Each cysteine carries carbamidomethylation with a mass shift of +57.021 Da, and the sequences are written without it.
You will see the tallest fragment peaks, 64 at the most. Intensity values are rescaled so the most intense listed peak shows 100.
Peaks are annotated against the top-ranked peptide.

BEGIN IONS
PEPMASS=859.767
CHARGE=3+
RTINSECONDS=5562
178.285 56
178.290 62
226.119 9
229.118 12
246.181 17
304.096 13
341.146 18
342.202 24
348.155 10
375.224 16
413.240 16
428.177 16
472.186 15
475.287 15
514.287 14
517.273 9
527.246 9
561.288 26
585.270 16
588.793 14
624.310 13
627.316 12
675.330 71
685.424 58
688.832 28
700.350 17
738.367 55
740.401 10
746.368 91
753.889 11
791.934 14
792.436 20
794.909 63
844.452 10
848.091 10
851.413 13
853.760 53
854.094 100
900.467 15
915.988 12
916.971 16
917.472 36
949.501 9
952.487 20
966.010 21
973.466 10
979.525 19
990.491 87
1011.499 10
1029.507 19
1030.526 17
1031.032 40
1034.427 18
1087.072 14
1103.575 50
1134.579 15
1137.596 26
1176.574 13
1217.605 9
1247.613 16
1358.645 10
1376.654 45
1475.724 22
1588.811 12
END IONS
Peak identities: none
Interpretation: unidentified
Neutral mass: 2576.279 Da

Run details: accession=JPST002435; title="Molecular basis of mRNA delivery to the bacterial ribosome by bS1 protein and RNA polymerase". The biological source of the sample is Escherichia coli. Sample details: fraction: peptide SEC fraction 6. Digest: trypsin. Instrument used: Orbitrap Fusion Lumos. Fragmentation used: HCD.